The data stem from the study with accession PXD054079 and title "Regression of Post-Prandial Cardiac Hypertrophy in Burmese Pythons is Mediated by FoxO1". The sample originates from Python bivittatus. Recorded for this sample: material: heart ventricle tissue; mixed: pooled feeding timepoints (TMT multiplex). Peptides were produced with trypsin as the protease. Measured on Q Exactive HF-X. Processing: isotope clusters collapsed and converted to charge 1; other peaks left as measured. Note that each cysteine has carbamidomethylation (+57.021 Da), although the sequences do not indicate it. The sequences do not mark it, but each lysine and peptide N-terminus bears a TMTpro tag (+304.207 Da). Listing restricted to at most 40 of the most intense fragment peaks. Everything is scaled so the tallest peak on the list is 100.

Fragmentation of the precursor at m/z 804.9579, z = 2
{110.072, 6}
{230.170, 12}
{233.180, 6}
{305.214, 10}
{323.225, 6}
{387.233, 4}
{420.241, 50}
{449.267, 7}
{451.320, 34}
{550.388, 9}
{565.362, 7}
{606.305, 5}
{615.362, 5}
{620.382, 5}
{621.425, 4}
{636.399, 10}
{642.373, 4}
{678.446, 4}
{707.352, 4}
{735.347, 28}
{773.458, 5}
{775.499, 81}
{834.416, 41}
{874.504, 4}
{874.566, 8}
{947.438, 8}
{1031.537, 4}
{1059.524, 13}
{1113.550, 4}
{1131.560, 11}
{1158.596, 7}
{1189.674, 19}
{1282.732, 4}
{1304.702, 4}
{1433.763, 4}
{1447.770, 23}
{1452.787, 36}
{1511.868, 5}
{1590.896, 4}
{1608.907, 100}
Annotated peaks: 451.320 [y(1) +K]; 550.388 [y(2) +V]; 621.425 [y(3) +A]; 678.446 [y(4) +G]; 775.499 [y(5) +P]; 874.566 [y(6) +V]; 1189.674 [y(9) +GEE]; 420.241 [b(1) +N(deam)]; 606.305 [b(3) +GE]; 735.347 [b(4) +E]; 834.416 [b(5) +V]; 1059.524 [b(8) +PGA]; 1158.596 [b(9) +V]; 449.267 [a(2)]; 707.352 [a(4)]; 1031.537 [a(8)]; 1608.907 [prec]; 305.214 [tag ion]
Peptide call: N(deam)GEEVPGAVK
Conf.: secure, 99%
Modified residues: deamidation on N1
Precursor mass error: -0.2 ppm
Explained intensity: 71%
Cleavages seen: 8 of 9
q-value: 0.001
Protein: Neuroplastin (NPTN, A0A9F2WKB0)
Location: 46-55
Protein's organism: Python bivittatus
Observed mass: 1607.901 Da
Residues the ladder does not order: G2-E3